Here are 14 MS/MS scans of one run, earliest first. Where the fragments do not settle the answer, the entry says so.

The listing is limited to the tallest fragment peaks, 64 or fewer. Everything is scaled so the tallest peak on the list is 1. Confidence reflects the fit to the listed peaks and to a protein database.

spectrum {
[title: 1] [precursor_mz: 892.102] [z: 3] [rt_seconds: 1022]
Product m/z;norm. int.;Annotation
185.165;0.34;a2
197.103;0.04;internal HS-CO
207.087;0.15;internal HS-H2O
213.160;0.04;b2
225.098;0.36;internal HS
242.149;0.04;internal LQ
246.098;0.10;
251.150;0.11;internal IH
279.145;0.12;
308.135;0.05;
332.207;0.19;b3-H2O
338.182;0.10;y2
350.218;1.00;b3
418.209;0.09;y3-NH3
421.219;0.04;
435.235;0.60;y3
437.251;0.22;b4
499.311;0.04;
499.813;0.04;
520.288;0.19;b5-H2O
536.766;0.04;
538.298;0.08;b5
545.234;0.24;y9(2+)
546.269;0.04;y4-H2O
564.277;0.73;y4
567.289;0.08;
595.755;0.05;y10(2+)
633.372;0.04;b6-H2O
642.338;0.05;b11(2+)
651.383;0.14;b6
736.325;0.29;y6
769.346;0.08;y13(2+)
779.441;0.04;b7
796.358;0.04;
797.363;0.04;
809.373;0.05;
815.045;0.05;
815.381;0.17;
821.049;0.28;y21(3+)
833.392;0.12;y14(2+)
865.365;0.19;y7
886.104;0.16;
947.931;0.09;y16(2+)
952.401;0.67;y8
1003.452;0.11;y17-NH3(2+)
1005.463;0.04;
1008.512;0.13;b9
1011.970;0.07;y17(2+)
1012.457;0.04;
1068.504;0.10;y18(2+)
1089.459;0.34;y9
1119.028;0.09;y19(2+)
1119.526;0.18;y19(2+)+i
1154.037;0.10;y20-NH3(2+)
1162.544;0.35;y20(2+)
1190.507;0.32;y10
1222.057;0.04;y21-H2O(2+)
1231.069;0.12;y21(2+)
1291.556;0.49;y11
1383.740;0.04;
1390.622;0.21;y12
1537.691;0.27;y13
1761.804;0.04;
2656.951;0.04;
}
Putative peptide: VIHSTLQNDKFVTTHSEGDEPYR isolated at M+1
Confidence: almost certain, 99%
Lower-ranked matches: -
Bonds covered: 18 of 22; From protein: RNA-binding protein KhpB (khpB, C7GCL1); Order taken from the database: V1-I2, N8-D9, G18-D19, Y22-R23

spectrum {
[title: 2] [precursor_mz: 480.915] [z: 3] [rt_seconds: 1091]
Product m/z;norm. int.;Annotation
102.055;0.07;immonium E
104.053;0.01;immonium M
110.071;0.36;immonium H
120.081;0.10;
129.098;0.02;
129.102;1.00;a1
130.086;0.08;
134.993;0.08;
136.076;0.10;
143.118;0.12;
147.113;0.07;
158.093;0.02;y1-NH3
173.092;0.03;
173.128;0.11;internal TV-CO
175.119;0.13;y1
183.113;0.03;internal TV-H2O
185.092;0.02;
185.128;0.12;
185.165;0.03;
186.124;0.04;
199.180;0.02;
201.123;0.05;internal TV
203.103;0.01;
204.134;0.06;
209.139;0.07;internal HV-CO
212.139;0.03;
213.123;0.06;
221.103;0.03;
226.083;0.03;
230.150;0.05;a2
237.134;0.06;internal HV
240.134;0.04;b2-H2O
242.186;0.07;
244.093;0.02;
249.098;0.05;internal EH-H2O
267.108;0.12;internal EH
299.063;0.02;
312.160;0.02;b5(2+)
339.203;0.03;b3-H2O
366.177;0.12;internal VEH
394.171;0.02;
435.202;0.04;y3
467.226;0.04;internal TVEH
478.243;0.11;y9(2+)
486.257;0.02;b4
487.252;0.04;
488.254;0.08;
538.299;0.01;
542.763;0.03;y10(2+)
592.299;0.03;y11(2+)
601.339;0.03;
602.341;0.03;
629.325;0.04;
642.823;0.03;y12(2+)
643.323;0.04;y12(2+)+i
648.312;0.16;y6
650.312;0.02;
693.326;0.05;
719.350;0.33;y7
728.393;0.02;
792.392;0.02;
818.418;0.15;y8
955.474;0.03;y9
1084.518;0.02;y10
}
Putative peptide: [+57.0215]-VTVEHVAGGVMER
Confidence: highly likely, 85%
Lower-ranked matches: other (less likely, 15%)
Bonds covered: 9 of 12; From protein: Membrane-associated protease 1 (RIL182_02785, C7GEE9); Order taken from the database: G8-V10, M11-E12

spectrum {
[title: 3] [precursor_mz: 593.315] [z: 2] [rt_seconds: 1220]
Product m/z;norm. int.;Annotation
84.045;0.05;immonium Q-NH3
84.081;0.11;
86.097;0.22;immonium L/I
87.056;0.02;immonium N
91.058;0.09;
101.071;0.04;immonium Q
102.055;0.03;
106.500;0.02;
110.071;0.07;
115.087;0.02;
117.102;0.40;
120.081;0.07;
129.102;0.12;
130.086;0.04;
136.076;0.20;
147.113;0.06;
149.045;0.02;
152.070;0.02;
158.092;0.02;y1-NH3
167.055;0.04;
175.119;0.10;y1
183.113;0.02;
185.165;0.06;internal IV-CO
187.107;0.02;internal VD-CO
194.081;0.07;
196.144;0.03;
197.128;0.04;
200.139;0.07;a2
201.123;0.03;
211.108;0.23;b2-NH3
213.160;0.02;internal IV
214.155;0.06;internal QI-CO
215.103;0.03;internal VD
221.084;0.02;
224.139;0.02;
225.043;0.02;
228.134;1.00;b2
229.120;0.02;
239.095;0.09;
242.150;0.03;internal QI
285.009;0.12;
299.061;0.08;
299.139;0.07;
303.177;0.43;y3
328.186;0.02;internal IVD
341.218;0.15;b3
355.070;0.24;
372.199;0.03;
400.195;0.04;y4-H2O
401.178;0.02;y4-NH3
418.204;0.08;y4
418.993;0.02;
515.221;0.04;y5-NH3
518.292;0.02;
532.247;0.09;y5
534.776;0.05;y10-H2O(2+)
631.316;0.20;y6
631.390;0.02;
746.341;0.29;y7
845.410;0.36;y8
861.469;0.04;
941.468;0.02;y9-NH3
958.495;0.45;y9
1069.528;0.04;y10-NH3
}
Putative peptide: VQIVDVNN[+0.9840]GAR
Confidence: almost certain, 99%
Lower-ranked matches: -
Bonds covered: 8 of 10; From protein: Aspartate 1-decarboxylase (panD, A0AAQ2UB08); Order taken from the database: V1-Q2, G9-A10

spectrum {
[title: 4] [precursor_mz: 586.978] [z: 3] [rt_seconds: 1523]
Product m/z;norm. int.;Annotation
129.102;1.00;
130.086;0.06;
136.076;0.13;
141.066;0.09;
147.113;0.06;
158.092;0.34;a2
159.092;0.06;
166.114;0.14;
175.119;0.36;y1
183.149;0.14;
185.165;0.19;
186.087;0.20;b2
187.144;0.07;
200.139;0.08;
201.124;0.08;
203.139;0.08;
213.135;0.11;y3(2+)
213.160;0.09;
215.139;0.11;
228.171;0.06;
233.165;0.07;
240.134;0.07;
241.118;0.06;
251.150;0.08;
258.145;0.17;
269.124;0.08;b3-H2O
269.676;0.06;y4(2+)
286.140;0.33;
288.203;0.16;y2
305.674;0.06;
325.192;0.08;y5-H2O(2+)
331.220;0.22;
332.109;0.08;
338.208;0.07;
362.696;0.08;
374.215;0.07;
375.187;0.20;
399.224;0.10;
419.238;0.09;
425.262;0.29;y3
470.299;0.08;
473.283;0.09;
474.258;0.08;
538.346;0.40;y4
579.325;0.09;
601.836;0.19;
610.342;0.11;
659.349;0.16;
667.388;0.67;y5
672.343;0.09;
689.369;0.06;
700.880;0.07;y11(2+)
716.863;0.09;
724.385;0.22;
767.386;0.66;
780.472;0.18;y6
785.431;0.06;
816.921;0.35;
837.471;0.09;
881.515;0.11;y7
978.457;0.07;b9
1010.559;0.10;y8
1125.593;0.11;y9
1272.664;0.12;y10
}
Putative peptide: NATAKFDETIELHIR isolated at M+1
Confidence: almost certain, 99%
Lower-ranked matches: -
Bonds covered: 12 of 14; From protein: Large ribosomal subunit protein uL1 (rplA, C7G6S5); Order taken from the database: N1-A2, T3-A4

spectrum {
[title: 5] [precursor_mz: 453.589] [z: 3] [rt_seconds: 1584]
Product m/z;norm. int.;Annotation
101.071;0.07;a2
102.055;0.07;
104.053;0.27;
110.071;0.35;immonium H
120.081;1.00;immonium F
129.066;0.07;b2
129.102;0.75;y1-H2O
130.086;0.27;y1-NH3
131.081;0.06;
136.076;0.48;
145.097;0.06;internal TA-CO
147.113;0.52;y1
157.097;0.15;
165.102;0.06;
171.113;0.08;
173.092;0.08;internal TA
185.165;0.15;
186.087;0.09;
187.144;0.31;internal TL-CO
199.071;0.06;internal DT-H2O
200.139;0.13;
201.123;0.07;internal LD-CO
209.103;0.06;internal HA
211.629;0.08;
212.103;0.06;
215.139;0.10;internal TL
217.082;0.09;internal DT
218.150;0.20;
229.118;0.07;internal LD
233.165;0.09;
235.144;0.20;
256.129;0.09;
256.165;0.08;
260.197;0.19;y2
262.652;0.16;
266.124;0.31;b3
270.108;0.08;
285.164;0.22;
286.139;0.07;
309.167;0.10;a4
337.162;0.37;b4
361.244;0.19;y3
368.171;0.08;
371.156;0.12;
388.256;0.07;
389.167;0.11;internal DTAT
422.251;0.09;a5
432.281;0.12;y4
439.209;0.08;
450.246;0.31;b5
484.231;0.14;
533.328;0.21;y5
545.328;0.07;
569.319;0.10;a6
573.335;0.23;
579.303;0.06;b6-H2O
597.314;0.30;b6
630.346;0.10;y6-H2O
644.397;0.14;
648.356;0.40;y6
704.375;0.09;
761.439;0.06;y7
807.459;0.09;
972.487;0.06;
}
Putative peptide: AGHAIFLDTATLK isolated at M+1
Confidence: almost certain, 99%
Lower-ranked matches: -
Bonds covered: 11 of 12; From protein: Galactokinase (galK, C7GE29); Order taken from the database: A1-G2

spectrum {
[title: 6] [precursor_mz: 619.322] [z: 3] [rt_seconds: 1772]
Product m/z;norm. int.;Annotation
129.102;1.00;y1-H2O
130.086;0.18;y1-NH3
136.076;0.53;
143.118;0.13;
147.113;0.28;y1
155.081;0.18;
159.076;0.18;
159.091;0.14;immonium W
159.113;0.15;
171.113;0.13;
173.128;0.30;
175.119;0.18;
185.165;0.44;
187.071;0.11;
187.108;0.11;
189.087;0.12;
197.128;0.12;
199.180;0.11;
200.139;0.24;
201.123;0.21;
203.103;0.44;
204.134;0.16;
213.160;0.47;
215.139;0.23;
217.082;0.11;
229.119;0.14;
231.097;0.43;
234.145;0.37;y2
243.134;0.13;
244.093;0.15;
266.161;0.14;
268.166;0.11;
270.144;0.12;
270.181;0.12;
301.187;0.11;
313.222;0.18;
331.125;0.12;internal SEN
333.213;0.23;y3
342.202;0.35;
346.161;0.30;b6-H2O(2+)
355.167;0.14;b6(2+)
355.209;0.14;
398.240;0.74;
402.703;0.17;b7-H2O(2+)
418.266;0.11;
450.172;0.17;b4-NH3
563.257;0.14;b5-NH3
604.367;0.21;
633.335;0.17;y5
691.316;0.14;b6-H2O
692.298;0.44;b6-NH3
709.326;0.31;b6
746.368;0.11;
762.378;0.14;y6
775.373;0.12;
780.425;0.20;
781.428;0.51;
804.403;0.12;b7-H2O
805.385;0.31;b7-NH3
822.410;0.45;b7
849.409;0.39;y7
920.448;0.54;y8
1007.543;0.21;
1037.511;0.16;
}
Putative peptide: QNSHIELIASENWVSK isolated at M+1
Confidence: almost certain, 99%
Lower-ranked matches: -
Bonds covered: 9 of 15; From protein: Serine hydroxymethyltransferase (glyA, C7G8U3); Order taken from the database: Q1-E6, N12-W13

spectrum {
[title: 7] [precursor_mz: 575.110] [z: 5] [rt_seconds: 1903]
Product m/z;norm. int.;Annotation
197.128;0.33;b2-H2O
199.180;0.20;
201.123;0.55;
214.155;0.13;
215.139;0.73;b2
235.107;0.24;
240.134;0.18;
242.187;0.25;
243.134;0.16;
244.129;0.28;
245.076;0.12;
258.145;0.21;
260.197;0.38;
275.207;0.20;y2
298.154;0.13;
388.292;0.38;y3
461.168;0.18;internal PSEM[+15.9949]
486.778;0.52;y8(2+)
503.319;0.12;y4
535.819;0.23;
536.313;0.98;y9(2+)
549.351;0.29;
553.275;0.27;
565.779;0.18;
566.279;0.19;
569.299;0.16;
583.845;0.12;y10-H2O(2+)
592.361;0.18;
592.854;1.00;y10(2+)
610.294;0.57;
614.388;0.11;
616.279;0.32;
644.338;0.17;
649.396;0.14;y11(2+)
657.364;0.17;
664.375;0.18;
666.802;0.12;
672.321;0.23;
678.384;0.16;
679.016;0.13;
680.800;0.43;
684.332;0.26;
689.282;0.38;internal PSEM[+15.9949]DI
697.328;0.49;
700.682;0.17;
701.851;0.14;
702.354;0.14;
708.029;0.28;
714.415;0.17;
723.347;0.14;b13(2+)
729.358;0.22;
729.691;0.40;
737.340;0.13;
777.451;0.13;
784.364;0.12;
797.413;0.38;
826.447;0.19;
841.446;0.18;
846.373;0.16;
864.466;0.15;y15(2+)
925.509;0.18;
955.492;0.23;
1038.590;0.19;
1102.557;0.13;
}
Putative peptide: TLPSEM[+15.9949]DIKLEGDEIIVTRPN[+0.9840]DLKK
Confidence: about even, 40%
Lower-ranked matches: other (about even, 60%)

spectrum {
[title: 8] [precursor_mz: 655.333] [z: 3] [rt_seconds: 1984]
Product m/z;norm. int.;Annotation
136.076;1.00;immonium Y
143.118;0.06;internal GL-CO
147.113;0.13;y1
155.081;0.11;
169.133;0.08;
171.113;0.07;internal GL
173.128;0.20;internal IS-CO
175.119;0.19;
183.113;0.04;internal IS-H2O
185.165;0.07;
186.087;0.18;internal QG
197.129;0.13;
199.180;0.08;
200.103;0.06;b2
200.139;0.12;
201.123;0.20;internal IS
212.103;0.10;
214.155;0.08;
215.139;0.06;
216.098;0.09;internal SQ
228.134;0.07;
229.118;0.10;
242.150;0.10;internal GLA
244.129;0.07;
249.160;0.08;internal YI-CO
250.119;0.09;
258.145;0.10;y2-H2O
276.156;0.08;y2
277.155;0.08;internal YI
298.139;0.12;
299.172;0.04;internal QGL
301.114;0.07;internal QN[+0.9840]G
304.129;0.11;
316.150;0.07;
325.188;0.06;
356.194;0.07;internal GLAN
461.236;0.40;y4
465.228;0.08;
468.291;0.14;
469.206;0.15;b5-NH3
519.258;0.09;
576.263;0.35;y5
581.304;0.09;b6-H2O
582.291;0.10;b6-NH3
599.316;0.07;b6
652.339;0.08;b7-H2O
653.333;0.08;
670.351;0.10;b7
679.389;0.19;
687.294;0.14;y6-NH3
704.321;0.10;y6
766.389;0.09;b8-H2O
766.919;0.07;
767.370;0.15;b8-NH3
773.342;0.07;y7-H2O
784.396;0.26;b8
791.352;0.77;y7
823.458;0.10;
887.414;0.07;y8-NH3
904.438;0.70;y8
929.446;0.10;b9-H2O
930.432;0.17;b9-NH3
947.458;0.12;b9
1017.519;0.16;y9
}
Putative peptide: QATQGLANYIISQN[+0.9840]GQEK
Confidence: almost certain, 99%
Lower-ranked matches: -
Bonds covered: 12 of 17; From protein: Phosphoglucomutase (pgcA_1, C7G6G9); Order taken from the database: Q1-A2, T3-L6, G15-Q16

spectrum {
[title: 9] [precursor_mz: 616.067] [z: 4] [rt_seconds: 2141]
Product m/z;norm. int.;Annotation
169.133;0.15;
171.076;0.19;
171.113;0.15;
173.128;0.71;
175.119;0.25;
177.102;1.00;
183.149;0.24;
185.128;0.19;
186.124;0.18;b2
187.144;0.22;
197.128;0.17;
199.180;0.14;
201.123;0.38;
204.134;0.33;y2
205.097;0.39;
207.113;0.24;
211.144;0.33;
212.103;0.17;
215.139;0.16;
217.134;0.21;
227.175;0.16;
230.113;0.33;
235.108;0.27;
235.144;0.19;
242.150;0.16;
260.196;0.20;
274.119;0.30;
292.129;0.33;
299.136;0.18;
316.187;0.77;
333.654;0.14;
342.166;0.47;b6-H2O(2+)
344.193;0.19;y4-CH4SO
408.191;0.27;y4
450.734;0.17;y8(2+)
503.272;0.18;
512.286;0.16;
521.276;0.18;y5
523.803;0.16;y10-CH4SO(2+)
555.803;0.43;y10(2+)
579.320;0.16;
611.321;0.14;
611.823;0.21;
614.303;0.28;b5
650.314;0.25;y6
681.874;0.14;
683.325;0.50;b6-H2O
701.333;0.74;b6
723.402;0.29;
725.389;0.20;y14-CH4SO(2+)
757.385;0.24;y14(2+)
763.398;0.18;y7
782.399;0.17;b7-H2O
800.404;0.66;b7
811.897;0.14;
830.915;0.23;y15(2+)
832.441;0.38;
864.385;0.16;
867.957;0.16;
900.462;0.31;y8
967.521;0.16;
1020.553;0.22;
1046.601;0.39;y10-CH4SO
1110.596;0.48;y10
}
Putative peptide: KGNWQSVFSSTQPLHIEIGM[+15.9949]GK isolated at M+1
Confidence: almost certain, 99%
Lower-ranked matches: -
Bonds covered: 12 of 21; From protein: tRNA (guanine-N(7)-)-methyltransferase (trmB, C7G965); Order taken from the database: K1-G2, N3-Q5, S9-Q12, P13-L14, G19-M20, G21-K22

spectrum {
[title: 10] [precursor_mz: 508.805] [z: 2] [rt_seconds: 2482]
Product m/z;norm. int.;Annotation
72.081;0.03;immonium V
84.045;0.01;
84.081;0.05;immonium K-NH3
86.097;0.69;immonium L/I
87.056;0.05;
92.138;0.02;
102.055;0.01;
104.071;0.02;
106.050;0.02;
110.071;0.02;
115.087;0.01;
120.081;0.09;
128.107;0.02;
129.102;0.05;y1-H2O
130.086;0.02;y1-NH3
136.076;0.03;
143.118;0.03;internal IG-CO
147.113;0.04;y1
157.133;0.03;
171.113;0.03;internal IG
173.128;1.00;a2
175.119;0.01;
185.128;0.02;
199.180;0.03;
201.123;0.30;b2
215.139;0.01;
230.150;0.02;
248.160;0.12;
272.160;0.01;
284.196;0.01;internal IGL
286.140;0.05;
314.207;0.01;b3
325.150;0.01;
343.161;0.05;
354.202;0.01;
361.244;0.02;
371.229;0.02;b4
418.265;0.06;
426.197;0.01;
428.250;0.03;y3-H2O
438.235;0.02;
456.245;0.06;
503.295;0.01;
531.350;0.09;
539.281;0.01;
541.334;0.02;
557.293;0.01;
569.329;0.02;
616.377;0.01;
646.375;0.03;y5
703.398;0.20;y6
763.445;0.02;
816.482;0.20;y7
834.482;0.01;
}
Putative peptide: TVIGLSE[+57.0215]LK
Confidence: about even, 60%
Lower-ranked matches: other (about even, 40%)

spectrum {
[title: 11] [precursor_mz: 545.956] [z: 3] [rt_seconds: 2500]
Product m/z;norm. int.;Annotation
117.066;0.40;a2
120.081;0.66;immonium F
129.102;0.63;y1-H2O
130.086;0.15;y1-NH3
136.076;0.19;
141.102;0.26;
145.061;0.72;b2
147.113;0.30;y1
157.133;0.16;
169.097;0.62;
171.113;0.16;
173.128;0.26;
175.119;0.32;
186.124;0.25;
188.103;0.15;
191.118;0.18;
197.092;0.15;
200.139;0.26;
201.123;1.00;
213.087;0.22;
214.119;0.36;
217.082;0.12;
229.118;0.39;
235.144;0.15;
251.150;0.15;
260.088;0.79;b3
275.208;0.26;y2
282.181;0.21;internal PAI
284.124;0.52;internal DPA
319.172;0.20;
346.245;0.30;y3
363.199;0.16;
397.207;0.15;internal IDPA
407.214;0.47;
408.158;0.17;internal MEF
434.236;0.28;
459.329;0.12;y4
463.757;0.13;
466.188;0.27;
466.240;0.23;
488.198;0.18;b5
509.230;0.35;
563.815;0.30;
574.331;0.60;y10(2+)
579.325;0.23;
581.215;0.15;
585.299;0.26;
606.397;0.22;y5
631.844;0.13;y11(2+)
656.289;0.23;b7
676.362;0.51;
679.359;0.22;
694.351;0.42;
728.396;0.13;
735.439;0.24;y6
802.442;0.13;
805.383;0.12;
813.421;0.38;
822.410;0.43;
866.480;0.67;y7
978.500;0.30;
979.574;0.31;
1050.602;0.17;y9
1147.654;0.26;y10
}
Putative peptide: SGDIDPAIMEFIAKK isolated at M+1
Confidence: almost certain, 99%
Lower-ranked matches: -
Bonds covered: 13 of 14; From protein: Acetate kinase (ackA, C7GEX0); Order taken from the database: S1-G2

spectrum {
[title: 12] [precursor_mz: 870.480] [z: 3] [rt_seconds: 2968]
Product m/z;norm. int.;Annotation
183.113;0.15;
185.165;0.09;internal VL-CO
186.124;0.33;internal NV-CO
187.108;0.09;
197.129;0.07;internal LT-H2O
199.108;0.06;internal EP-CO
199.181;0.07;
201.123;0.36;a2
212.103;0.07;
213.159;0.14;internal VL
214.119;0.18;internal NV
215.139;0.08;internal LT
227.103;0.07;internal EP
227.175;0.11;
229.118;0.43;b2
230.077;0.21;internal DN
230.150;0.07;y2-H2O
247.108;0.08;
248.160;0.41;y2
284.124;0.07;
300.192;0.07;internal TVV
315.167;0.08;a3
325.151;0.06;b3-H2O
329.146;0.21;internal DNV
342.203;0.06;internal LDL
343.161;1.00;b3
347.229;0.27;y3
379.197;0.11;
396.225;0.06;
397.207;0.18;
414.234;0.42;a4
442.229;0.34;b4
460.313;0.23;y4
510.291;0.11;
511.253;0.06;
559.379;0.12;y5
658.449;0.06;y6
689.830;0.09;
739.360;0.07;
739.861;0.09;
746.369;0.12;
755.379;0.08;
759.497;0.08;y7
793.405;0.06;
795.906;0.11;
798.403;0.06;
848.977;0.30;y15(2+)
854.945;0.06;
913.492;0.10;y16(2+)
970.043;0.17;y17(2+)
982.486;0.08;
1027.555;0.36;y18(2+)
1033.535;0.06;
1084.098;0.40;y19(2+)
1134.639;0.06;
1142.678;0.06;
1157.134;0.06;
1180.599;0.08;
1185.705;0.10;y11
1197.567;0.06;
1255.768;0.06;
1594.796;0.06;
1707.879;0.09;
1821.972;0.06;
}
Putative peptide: LDNVLDLEPREEPESLTVVIVTK isolated at M+1
Confidence: almost certain, 99%
Lower-ranked matches: -
Bonds covered: 14 of 22; Order taken from the database: L1-D2, P9-E12, P13-L16, T22-K23

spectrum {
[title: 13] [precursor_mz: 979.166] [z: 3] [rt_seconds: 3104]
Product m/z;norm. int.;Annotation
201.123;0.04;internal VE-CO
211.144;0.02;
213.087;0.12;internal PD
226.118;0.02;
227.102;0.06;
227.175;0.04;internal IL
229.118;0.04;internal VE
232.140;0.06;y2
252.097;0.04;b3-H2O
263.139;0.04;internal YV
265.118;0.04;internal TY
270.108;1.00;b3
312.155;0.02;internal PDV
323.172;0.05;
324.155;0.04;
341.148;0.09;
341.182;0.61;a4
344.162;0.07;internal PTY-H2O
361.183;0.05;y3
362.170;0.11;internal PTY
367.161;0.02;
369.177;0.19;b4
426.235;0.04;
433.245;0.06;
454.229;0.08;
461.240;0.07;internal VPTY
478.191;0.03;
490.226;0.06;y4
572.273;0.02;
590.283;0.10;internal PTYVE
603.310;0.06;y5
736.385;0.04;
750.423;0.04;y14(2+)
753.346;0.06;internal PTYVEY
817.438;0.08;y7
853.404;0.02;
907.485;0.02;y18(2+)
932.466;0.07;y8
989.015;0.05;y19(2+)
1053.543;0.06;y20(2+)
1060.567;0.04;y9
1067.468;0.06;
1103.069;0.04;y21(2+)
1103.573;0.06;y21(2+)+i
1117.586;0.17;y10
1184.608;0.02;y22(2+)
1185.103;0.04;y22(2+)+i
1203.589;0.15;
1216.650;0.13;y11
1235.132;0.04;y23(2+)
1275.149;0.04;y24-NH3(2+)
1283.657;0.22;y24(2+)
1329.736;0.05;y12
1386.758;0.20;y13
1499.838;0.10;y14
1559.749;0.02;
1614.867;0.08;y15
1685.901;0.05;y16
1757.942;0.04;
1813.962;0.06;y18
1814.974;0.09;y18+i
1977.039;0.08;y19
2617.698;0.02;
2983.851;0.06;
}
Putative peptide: GPDVPTYVEYGAADIGIVGKDTILEEGR isolated at M+1
Confidence: almost certain, 99%
Lower-ranked matches: -
Bonds covered: 22 of 27; From protein: ATP phosphoribosyltransferase (hisG, A0AAQ2UBH1); Order taken from the database: G1-D3, G11-A12, T22-I23, G27-R28

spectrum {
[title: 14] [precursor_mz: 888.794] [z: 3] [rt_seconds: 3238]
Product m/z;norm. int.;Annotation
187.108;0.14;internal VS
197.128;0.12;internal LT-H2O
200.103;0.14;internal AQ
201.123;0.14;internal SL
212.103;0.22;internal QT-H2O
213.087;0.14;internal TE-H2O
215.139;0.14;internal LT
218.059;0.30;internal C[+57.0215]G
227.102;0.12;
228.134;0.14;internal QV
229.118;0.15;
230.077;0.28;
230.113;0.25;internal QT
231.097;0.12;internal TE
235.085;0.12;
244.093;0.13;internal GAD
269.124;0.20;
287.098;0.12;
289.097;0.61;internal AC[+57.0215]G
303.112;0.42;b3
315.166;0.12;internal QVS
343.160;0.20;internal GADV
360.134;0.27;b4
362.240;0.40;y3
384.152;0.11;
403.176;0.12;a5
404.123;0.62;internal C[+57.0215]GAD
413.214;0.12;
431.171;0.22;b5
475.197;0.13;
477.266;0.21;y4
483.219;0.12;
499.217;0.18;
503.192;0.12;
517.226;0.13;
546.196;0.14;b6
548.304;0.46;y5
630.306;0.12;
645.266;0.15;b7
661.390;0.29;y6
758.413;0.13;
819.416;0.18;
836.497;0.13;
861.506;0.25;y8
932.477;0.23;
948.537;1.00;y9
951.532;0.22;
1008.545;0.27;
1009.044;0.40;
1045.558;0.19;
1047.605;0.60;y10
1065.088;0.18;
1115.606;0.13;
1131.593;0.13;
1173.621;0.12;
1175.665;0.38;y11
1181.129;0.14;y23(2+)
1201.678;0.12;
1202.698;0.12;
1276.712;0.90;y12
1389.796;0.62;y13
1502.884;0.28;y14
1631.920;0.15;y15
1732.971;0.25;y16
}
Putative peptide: AAC[+57.0215]GADVSAQTEILTQVSSLLADSKK isolated at M+1
Confidence: almost certain, 99%
Lower-ranked matches: -
Bonds covered: 18 of 25; From protein: Glutamate--ammonia ligase, catalytic domain protein (glnA, C7G5D7); Order taken from the database: A1-C3, S8-Q10, S19-L20, S24-K26

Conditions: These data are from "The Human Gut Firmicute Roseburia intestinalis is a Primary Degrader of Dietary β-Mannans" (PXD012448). Sample origin: Roseburia intestinalis L1-82. Experimental condition: strain: L1-82; genome: PRJNA30005; medium: YCFA with 0.5% acetylated galactoglucomannan; time: mid-exponential phase. Cleavage enzyme: trypsin. Recorded with HCD fragmentation (instrument: Q Exactive).